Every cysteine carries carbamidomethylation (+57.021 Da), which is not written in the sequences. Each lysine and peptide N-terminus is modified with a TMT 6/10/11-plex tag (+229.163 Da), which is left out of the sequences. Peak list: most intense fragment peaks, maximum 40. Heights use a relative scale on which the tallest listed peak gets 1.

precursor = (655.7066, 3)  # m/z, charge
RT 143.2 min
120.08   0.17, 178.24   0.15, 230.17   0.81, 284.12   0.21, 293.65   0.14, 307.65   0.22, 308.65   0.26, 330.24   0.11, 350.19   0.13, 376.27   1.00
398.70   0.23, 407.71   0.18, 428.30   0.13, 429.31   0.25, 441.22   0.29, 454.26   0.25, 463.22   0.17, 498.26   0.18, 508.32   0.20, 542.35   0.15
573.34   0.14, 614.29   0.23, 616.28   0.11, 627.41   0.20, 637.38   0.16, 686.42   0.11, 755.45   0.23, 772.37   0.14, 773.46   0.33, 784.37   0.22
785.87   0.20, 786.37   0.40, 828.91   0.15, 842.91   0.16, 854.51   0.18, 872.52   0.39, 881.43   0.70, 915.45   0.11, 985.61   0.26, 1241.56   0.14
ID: TLELSVLVPPAPPSCR (99%)
Modifications: only the fixed ones
Molecular formula: C85[13C]4H150N21[15N]O25S
Calculated mass: 1964.0968 Da
Mass error: +0.6 ppm
Bond coverage: 8 of 15
From protein: Ig-like domain-containing protein (ESAM, A0ABI7Z926)
Organism: Felis catus
Explained peaks: whole tag = 230.17; y5^2 = 308.65; y8^2 = 441.22; b3 = 573.34; y5 = 616.28; b4 = 686.42; b5-H2O = 755.45; b5 = 773.46; y7 = 784.37; b6-H2O = 854.51; b6 = 872.52; y8 = 881.43; b7 = 985.61

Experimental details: Sample origin: Felis catus. Recorded for this sample: material: kidney cortex. Cleaved with trypsin. What were the spectra measured on? Orbitrap Fusion Lumos.